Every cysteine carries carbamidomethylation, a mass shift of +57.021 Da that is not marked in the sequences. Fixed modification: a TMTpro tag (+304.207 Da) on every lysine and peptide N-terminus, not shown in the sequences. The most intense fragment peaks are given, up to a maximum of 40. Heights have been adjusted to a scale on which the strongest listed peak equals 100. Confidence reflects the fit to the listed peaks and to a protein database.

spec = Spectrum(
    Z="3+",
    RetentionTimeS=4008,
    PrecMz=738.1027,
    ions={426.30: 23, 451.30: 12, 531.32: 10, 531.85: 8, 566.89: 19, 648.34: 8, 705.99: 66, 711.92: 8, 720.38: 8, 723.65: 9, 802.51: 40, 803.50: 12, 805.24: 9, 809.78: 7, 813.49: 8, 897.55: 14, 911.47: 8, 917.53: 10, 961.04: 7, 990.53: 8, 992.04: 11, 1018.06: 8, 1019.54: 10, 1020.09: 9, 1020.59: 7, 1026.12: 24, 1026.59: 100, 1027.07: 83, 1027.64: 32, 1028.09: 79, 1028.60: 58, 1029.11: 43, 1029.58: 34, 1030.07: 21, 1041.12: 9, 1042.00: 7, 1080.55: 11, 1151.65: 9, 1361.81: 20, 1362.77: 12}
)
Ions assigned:
ion	m/z
b2(2+)	426.30
b4(2+)	531.32
b5(2+)	566.89
b6(2+)	648.34
b7(2+)	705.99
y7	802.51
y7+i	803.50
b9(2+)	813.49
y13(2+)	897.55
b11-H2O(2+)	911.47
y8	917.53
b12-H2O(2+)	961.04
b13(2+)	1019.54
y9	1080.55
y10	1151.65
y12	1361.81
y12+i	1362.77
Top hit: NKPLAYDSQLTVVR
Estimated probability: 0.99
Molecular formula: C87[13C]14H168N22[15N]4O28
Mass error: -0.4 ppm
Matched intensity: 32%
Species: Streptomyces formicae
Order not fixed by the main ion series: P3-L4, S8-Q9, L10-V13

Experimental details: Source organism: Streptomyces formicae. Sample conditions: material: whole-cell biomass; medium: SFM agar; time: 5 days growth. Proteolytic enzyme: trypsin. Tandem mass spectra were obtained on Orbitrap Eclipse by means of CID fragmentation. Fragments were measured at unit resolution, so match them within 0.5 m/z.